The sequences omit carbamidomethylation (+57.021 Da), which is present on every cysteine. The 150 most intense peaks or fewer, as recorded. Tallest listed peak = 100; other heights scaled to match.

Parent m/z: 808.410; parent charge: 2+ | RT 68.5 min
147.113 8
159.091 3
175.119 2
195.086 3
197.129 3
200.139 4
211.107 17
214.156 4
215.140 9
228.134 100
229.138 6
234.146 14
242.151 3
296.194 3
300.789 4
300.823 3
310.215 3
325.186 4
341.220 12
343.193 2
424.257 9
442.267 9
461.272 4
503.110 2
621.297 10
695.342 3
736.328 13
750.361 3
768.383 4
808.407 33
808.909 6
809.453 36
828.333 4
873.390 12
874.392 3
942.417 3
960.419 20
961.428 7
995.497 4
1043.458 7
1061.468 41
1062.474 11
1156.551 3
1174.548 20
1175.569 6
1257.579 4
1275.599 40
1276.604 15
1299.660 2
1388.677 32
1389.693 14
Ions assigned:
y(1) 147.113
y(2) 234.146
y(5) 461.272
y(6) 621.297
y(7) 736.328
y(8) 873.390
y(9) 960.419
y(10) 1061.468
y(11) 1174.548
y(12) 1275.599
y(13) 1388.677
b(2) 228.134
b(3) 341.220
b(4) 442.267
y(9)-H2O 942.417
y(10)-H2O 1043.458
y(11)-H2O 1156.551
y(12)-H2O 1257.579
y(14)-NH3++ 750.361
b(2)-NH3 211.107
b(4)-H2O 424.257
a(2) 200.139
precursor++ 808.407
internal IT-H2O 197.129
internal QI-CO 214.156
internal IT 215.140
internal QI 242.151
b(2) M+1 229.138
precursor++ M+1 808.909
y(8) M+1 874.392
y(9) M+1 961.428
y(10) M+1 1062.474
y(12) M+1 1276.604
Leading candidate: VQITLTSHDCGGLSK
Probability correct: 0.99
Runners-up: none
Modified residues: only the fixed ones; Chemical formula: C67H114N20O24S; Calculated monoisotopic mass: 1614.8036 Da; Matched intensity: 83%; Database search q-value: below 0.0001; Measured neutral mass: 1614.805 Da; Stretches of unproven order: V1-Q2, G11-L13

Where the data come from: The sample under study is from Rattus norvegicus. Experimental condition: strain: Sprague-Dawley; material: liver; treatment: disulfiram; dose: 100 mg/kg body weight; medium: standard diet; time: 12 weeks. The digest was prepared with trypsin. The instrument was Q Exactive, and the fragmentation method was HCD.